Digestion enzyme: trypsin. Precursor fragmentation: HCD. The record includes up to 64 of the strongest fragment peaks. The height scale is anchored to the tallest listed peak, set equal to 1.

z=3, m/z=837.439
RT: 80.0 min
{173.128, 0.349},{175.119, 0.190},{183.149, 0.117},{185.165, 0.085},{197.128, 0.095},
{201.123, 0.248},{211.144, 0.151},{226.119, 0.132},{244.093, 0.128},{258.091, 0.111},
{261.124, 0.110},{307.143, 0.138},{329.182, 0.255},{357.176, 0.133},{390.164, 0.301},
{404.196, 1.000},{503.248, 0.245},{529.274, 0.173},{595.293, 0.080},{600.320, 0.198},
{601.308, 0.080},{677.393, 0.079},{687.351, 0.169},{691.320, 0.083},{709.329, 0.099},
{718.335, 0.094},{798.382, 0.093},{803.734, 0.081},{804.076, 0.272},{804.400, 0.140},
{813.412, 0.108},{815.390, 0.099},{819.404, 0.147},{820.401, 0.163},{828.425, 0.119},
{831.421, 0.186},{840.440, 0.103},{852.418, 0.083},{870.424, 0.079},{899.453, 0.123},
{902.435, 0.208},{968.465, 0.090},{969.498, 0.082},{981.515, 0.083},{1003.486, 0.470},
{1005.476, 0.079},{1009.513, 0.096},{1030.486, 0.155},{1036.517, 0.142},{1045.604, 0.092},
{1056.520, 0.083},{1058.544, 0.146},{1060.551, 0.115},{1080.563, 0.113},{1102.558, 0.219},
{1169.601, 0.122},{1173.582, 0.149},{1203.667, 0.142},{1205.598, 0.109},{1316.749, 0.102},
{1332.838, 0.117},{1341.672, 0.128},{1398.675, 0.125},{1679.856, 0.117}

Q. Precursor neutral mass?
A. The expression (m/z − 1.00728) × 3 evaluates to 2509.295 Da.

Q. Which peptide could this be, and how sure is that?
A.
1. SIQPYEIPLAGPAAVTSQSPVPC[Carbamidomethyl]K, probability 0.99

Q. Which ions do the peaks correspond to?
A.
y2	307.143
y3	404.196
y5	600.320
y6	687.351
y8	902.435
y9	1003.486
y10	1102.558
y11	1173.582
y13	1341.672
y17	1679.856
y17++	840.440
b2	201.123
b3	329.182
b6	718.335
b7	831.421
b11	1169.601
y7-NH3	798.382
b7-H2O	813.412
a2	173.128
internal-IP-CO	183.149
internal-PV	197.128
internal-IP	211.144
internal-QP	226.119
internal-PC[Carbamidomethyl]	258.091
internal-PY	261.124
internal-PYE	390.164
internal-PYEI	503.248

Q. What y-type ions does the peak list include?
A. y2, y3, y5, y6, y8, y9, y10, y11, y13 and y17.

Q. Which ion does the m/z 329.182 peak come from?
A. The signal at m/z 329.182 corresponds to b3, namely the first 3 residues (SIQ), charge 1+.

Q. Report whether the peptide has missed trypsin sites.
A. Missed cleavages: none.

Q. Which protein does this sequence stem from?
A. Regulator of MON1-CCZ1 complex (Rmc1, Q8VC42), residues 311 to 334.